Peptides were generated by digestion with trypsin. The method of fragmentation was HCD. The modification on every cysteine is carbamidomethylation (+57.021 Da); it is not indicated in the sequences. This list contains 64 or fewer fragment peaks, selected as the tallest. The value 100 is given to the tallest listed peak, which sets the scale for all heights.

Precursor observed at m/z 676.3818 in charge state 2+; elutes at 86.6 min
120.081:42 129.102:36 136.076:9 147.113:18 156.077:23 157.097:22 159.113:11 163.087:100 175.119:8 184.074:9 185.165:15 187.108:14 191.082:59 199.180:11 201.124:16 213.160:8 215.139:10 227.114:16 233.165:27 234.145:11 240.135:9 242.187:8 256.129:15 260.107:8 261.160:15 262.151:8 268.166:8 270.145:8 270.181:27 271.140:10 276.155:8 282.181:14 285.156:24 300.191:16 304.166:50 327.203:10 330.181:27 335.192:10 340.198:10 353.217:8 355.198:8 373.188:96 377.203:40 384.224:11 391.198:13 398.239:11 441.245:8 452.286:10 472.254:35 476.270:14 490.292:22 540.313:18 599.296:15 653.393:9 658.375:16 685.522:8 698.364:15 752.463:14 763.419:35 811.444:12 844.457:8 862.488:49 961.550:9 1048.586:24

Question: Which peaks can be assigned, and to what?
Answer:
y1 +K 147.113
y2 +E 276.155
y3 +T 377.203
y4 +L 490.292
y7 +SSV 763.419
y8 +V 862.488
y9 +V 961.550
y10 +S 1048.586
b1 +(+43.01)-F 191.082
b2 +L 304.166
b3 +S 391.198
y1-H2O 129.102
y6-H2O 658.375
y6-NH3(2+) 330.181
b3-H2O 373.188
b4-H2O 472.254
b8-H2O 844.457
a1 163.087
int(SV-CO) 159.113
int(VL-CO) 185.165
int(SV) 187.108
int(LS) 201.124
int(VL) 213.160
int(LT) 215.139
int(LSV-H2O) 282.181
int(LSV) 300.191
immonium F 120.081

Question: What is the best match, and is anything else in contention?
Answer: (+43.01)-FLSVVSSVLTEK
Confidence: 0.90

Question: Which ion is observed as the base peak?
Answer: The signal at m/z 163.087 corresponds to a1, namely the first residue (F), charge 1+, minus CO.

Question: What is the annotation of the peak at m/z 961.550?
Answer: The peak at m/z 961.550 comes from y9, that is, the last 9 residues (VVSSVLTEK), charge 1+.

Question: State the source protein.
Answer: Hemoglobin subunit zeta (HBZ, P02008), residues 129 to 140.

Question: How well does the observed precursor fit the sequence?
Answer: By calculation the m/z is 676.3770, which means an error of +7.1 ppm.